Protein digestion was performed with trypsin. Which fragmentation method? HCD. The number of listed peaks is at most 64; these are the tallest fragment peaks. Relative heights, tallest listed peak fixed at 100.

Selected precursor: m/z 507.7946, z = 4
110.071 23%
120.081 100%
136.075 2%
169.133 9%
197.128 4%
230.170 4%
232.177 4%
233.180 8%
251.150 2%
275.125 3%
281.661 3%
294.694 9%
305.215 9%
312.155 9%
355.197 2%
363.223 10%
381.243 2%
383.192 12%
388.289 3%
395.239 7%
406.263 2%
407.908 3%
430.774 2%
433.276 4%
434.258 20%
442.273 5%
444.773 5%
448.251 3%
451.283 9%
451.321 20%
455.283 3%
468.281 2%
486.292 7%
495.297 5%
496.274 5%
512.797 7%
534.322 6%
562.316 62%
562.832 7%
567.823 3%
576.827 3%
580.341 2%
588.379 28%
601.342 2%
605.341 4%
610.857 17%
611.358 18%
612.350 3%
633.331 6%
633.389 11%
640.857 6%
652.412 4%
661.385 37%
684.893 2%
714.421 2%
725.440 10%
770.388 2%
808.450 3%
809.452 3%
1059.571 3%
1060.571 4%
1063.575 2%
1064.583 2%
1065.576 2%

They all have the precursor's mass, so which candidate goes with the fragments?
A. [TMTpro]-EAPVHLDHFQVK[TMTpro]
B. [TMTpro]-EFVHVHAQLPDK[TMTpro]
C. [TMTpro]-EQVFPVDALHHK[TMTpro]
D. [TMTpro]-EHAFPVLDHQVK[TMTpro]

Choice C, [TMTpro]-EQVFPVDALHHK[TMTpro]. b and y ion matches: 2 for A, 2 for B, 12 for C and 2 for D.

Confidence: firm
Peaks accounted for: y1 +K[TMTpro] at 451.32, y2 +H at 588.38, y2++ at 294.69, y3 +H at 725.44, y3++ at 363.22, y5++ +AL at 455.28, y6++ +D at 512.80, y8++ +PV at 610.86, b1 +[TMTpro]-E at 434.26, b2 +Q at 562.32, b3 +V at 661.39, b4 +F at 808.45, a1 at 406.26, a2 at 534.32, a3 at 633.39, int PV-CO at 169.13, int PV at 197.13, int LH at 251.15, int HH at 275.13, int PVD at 312.16, int PVDA at 383.19, int PVDAL at 496.27, int PVDALH at 633.33, Imm-H at 110.07, Imm-F at 120.08, tag ion at 305.22, y8++ isotope at 611.36